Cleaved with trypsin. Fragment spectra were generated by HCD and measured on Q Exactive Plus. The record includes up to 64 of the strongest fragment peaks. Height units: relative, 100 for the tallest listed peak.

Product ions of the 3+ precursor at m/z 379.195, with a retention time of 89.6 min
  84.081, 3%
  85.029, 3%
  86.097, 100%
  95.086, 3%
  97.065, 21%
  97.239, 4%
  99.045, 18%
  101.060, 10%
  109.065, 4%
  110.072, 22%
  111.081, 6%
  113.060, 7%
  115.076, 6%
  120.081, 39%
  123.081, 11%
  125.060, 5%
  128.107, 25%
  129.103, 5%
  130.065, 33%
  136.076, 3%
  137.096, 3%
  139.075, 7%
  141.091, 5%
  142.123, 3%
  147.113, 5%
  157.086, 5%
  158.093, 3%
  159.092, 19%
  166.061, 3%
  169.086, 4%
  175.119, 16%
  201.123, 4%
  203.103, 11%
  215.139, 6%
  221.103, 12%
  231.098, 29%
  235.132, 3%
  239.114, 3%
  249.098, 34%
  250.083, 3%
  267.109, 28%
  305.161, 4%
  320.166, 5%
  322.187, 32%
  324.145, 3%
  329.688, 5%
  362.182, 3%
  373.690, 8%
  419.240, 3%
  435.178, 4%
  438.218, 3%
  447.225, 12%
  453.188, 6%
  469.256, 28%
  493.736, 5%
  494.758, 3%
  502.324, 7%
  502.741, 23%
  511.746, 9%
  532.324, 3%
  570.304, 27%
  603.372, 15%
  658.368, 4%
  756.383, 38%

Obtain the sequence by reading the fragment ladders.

Precursor: m/z 379.195; charge: 3+; neutral mass: 1134.563 Da.

The y-ion series, read from the C-terminus, with a start of 19.018 (water plus a proton):
y1 175.119: +156.101 = R
y2 322.187: +147.068 = F
y3 469.256: +147.069 = F
y4 570.304: +101.048 = T
y5 756.383: +186.079 = W
Delta (MH+ - last y): 379.19 = unidentified residues

So far the sequence reads [379.19 Da]WTFFR, with masses in place of the unread parts.

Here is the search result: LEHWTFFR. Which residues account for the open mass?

Gap 379.19 -> LEH (379.186)
Whole peptide: calculated 1134.561 Da, measured 1134.563.

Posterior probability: 99%
Peak identities: 175.119 y1+; 322.187 y2+; 469.256 y3+; 235.132 y3++; 570.304 y4+; 756.383 y5+; 447.225 y6++; 511.746 y7++; 158.093 y1-NH3+; 305.161 y2-NH3+; 438.218 y6-H2O++; 502.741 y7-H2O++; 362.182 b3-H2O+; 215.139 a2+; 239.114 EH-CO internal; 249.098 EH-H2O internal; 267.109 EH internal; 324.145 HW internal; 435.178 EHW-H2O internal; 453.188 EHW internal; 86.097 imm L/I; 110.072 imm H; 120.081 imm F; 159.092 imm W